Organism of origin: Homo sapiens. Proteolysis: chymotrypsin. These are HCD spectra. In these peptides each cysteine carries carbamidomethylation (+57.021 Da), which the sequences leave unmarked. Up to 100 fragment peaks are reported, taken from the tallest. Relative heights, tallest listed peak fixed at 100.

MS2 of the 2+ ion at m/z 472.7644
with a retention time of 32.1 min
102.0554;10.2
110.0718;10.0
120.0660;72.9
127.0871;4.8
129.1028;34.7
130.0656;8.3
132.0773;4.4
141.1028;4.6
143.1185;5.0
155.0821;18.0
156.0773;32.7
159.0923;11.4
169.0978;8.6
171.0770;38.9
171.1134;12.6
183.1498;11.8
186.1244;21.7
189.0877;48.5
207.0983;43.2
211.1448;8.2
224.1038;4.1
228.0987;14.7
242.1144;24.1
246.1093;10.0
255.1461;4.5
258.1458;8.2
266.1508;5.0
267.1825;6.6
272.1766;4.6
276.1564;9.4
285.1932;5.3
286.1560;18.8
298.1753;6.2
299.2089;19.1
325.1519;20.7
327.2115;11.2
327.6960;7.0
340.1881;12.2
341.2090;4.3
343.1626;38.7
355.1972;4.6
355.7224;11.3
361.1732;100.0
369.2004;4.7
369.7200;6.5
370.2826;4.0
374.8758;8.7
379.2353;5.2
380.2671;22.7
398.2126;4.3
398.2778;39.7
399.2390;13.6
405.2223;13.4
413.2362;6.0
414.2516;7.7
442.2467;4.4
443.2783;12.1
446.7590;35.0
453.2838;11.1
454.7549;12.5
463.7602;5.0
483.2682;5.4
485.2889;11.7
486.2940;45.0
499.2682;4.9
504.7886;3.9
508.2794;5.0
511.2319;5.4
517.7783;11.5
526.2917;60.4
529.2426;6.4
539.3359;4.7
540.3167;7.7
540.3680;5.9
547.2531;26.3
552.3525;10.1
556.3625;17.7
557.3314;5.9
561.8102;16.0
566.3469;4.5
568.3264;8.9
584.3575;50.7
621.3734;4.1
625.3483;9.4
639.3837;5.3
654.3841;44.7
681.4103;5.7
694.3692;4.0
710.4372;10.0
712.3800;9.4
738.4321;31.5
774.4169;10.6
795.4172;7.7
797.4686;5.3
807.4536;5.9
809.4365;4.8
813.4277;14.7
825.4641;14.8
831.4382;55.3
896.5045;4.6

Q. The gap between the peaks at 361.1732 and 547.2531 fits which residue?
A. The difference is 186.0799, which corresponds to tryptophan (W), residue mass 186.0793.

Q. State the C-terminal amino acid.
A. Threonine (T)

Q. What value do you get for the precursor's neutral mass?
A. M = (m/z − 1.00728) × 2 = 943.514 Da.

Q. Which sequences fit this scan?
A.
#1 IGKVWPGST (high, 99%)

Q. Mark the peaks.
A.
y4: 361.1732
y1: 120.0660
y8: 831.4382
b5: 584.3575
y2-H2O: 189.0877
y2: 207.0983
b4: 398.2778
y4-H2O: 343.1626
b7: 738.4321
y5: 547.2531
internal PGS: 242.1144
b4-H2O: 380.2671
internal GK: 186.1244
b3: 299.2089
internal VW: 286.1560
internal PG: 155.0821
a5: 556.3625
b8: 825.4641
y8-H2O: 813.4277
b2: 171.1134
imm. W: 159.0923
y7: 774.4169
y1-H2O: 102.0554
y3-H2O: 246.1093
a7: 710.4372
internal KVW: 414.2516
b7^2+: 369.7200
y5-H2O: 529.2426
b8^2+: 413.2362
b8-H2O: 807.4536
b6: 681.4103
internal GKV: 285.1932
a8: 797.4686
a2: 143.1185
precursor-H2O^2+: 463.7602
internal PG-CO: 127.0871
b5-H2O: 566.3469
b6^2+: 341.2090
internal PGS-H2O: 224.1038
a4: 370.2826

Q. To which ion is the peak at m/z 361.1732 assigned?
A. It is y4 at m/z 361.1732: the last 4 residues (PGST), charge 1+.

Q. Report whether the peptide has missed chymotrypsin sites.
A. It has none.

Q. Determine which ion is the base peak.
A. Peak at m/z 361.1732, assigned y4: the last 4 residues (PGST), charge 1+.

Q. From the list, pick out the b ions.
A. b2, b3, b4, b5, b6, b7 and b8.